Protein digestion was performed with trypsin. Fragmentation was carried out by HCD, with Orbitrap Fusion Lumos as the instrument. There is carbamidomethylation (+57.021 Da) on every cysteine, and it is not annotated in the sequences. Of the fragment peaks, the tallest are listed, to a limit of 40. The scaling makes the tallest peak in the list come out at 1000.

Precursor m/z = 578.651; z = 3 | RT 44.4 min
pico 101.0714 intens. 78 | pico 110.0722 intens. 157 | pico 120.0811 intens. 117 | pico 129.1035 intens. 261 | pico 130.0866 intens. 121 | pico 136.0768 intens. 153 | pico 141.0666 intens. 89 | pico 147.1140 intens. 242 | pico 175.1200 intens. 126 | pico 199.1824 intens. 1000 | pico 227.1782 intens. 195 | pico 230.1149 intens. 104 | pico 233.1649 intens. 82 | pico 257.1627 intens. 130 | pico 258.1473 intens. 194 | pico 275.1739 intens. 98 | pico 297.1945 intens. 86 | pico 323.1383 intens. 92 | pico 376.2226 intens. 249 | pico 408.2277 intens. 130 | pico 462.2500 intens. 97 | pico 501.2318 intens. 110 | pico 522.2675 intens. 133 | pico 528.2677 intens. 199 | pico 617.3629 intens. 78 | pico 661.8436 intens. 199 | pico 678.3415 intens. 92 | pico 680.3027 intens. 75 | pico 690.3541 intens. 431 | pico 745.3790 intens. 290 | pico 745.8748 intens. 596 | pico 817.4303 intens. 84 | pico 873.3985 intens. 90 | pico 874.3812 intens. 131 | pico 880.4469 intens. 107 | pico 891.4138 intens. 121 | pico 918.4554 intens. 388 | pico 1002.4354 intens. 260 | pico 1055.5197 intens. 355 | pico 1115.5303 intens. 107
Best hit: LIQGPGIHGEDQITQK (very strong)
Modifications: none
Elemental formula: C75H124N22O25
Matched intensity: 71%
Bonds covered: 9 of 15
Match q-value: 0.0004
Precursor neutral mass: 1732.931 Da
Order not shown by the fragments: P5-I7, G9-D11, Q12-I13
Matched peaks: 199.1824 a(2); 745.8748 y(14)-NH3^2; 690.3541 y(13)^2; 918.4554 y(8); 1055.5197 y(9); 745.3790 y(14)-H2O^2; 129.1035 y(1)-H2O; 376.2226 y(3); 147.1140 y(1); 528.2677 y(9)^2; 661.8436 y(12)^2; 227.1782 b(2); 258.1473 y(2)-NH3; 110.0722 Imm-H; 257.1627 y(2)-H2O; 130.0866 y(1)-NH3; 230.1149 int(TQ); 275.1739 y(2); 462.2500 int(PGIHG); 617.3629 y(5); 101.0714 Imm-Q